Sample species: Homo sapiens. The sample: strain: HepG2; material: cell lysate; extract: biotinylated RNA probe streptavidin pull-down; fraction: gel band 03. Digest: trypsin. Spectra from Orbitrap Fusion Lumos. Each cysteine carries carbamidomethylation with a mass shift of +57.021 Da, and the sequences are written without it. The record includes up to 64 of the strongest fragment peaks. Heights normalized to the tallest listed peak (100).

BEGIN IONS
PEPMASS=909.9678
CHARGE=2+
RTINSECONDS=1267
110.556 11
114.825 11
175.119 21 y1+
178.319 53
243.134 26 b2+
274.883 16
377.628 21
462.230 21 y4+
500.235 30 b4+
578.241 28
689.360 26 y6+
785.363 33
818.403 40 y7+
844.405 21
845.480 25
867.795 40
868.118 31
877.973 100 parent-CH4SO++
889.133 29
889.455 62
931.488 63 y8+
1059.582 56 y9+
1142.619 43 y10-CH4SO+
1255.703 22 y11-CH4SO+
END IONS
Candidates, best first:
1. LEEQLM(+15.99)KLEVQATDR - 0.99
Modifications: oxidation on M6 | Molecular formula: C76H131N21O28S | Bond coverage: 8 of 14 | Source protein: DNA topoisomerase 1 (TOP1, P11387) | Location: 694-708 | Order not shown by the fragments: L1-E2, E3-Q4, L5-M6, V10-Q11, A12-D14